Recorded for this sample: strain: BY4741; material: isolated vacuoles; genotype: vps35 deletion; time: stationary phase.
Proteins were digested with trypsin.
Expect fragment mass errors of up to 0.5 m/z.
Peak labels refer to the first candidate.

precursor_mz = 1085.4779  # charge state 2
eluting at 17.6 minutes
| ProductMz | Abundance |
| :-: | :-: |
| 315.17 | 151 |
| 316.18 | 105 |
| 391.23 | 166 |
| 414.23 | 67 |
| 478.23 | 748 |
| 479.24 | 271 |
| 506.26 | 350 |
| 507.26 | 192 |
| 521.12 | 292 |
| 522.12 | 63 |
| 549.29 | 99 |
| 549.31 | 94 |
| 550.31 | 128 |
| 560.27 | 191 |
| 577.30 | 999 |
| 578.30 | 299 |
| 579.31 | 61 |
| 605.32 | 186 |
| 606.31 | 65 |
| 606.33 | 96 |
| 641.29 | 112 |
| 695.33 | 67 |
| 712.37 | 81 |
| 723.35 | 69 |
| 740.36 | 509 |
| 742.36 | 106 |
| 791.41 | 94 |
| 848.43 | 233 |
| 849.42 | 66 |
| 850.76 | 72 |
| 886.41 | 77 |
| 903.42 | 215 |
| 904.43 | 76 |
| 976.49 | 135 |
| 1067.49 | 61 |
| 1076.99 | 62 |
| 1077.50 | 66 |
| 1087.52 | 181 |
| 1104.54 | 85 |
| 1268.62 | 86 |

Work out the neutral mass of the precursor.
Using (m/z − 1.00728) × 2, the mass is 2168.941 Da.

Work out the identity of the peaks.
b3+ 315.17
y3+ 391.23
b4+ 478.23
b4+ isotope 479.24
y4+ 506.26
a5+ 549.29
b5-NH3+ 560.27
b5+ 577.30
b5+ isotope 578.30
y5+ 605.32
y5+ isotope 606.31
a6+ 712.37
b6-NH3+ 723.35
b6+ 740.36
y6+ 791.41
y7+ 848.43
y7+ isotope 849.42
b7-NH3+ 886.41
b7+ 903.42
b7+ isotope 904.43
y8+ 976.49
y9-NH3+ 1087.52
y9+ 1104.54

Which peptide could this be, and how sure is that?
NAEYVYYYQQGWVDSER
ID confidence: 0.99

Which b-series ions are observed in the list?
b3, b4, b5, b6 and b7.

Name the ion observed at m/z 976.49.
mz=976.49; ion=y8+; description=the last 8 residues (QGWVDSER), charge 1+